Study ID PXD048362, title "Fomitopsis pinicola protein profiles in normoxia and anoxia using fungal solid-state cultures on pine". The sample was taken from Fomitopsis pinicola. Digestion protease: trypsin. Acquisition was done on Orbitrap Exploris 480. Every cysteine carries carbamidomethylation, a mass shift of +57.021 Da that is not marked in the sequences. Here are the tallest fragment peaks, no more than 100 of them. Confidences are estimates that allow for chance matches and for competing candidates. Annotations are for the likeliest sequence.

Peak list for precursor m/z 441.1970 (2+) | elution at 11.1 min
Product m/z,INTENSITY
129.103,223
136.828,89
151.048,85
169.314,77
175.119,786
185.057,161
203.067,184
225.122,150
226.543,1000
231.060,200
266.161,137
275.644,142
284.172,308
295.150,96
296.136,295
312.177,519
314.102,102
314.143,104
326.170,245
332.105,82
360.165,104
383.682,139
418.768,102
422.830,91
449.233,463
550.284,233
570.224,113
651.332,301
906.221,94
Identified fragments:
y1	175.119
a2	203.067
b2	231.060
y4^2+	275.644
y2-NH3	295.150
y2	312.177
b3-H2O	314.102
y5^2+	326.170
b3	332.105
y6^2+	383.682
y3	449.233
y4	550.284
y5	651.332
Rank 1: DDTTHHR
Certainty: firm
Calculated monoisotopic mass: 880.3787 Da | Bond coverage: 6 of 6 | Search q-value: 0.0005 | Termini: one end was not made by the enzyme | Residues whose order the peaks leave open: none